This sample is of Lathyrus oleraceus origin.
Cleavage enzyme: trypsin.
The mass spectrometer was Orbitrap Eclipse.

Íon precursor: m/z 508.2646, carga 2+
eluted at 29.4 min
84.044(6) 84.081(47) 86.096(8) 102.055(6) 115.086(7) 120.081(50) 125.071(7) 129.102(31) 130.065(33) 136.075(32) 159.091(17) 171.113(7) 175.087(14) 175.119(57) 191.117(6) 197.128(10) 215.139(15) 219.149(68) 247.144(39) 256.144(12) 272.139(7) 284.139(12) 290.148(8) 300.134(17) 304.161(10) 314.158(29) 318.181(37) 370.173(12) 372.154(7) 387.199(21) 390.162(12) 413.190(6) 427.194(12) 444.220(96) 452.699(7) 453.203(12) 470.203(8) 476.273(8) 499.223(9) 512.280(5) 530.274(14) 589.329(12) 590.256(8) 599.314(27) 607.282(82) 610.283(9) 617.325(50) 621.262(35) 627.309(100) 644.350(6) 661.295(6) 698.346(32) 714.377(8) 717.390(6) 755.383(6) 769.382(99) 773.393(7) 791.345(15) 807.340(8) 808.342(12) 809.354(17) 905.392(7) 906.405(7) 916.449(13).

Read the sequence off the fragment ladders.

For the precursor at m/z 508.2646 in charge state 2+, the neutral mass is 1014.515 Da.

Series: y; read from: C-terminus; start: water plus a proton (19.018):
y1 175.119: +156.101 = R
y2 304.161: +129.042 = E
y ion 627.309: +323.148 = perhaps H + W (order unknown)
y ion 698.346: +71.037 = A
y ion 769.382: +71.036 = A
y ion 916.449: +147.067 = F
Delta mass, final y ion to intact peptide (MH+): 99.07 = V

The b series is read from the N-terminus and starts from a proton (1.007):
b2 247.144: +246.137 = perhaps F + V (order unknown)
b3 318.181: +71.037 = A

That gives VFAA{323.148}ER; these steps do not settle the rest.

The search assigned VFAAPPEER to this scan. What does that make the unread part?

323.148 Da is PPE, whose residues add up to 323.148.
The whole peptide comes to 1014.513 Da, against 1014.515 measured.

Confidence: very high, 99%
Ion assignments:
ion	m/z
E-H2O immonium	84.044
E immonium	102.055
F immonium	120.081
y1	175.119
a2	219.149
b2	247.144
int FAA	290.148
y2	304.161
y5^2	314.158
b3	318.181
y5-NH3	610.283
y5	627.309
y6	698.346
y7	769.382
y8	916.449